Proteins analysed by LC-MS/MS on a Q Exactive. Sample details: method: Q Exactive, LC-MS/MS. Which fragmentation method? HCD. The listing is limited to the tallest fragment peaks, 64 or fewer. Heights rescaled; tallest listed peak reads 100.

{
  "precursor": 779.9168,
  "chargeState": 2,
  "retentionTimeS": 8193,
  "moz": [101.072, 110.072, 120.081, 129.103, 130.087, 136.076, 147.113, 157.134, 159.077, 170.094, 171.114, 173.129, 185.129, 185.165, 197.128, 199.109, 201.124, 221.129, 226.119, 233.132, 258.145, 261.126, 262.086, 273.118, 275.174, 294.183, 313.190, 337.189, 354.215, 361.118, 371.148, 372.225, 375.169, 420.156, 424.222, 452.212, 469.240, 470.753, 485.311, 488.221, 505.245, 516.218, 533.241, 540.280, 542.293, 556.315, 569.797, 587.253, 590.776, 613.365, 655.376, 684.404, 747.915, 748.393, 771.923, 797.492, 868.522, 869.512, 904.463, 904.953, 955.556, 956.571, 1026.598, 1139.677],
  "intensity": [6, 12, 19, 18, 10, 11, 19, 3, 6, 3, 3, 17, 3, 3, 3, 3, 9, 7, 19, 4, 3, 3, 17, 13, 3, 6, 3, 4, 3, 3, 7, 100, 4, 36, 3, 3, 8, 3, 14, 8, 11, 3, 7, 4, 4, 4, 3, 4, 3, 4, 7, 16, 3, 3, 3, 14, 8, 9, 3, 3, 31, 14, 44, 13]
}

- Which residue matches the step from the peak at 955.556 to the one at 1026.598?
  A gap of 71.042 fits alanine (A), residue mass 71.037.

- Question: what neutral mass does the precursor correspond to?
  Evaluating 2 × (m/z − 1.00728) gives 1557.819 Da.

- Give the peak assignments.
  101.072 -> immonium Q | 129.103 -> y1-H2O | 130.087 -> y1-NH3 | 147.113 -> y1 | 157.134 -> int(IA-CO) | 159.077 -> b2 | 185.129 -> int(IA) | 226.119 -> int(PQ) | 233.132 -> int(M(ox)I-CO) | 258.145 -> y2-NH3 | 261.126 -> int(M(ox)I) | 262.086 -> int(NM(ox)) | 273.118 -> b3 | 275.174 -> y2 | 313.190 -> int(LAQ) | 354.215 -> y3-H2O | 372.225 -> y3 | 375.169 -> int(NM(ox)I) | 420.156 -> b4 | 469.240 -> b5-CH4SO | 485.311 -> y4 | 505.245 -> a5 | 516.218 -> b5-NH3 | 533.241 -> b5 | 540.280 -> b6-CH4SO | 587.253 -> b6-NH3 | 613.365 -> y5 | 684.404 -> y6 | 747.915 -> p-CH4SO++ | 797.492 -> y7 | 868.522 -> y8 | 955.556 -> y9 | 1026.598 -> y10 | 1139.677 -> y11

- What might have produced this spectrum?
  {"SANM(ox)IASALAQIPQK": "near certain"}

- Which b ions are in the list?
  b2, b3, b4 and b5.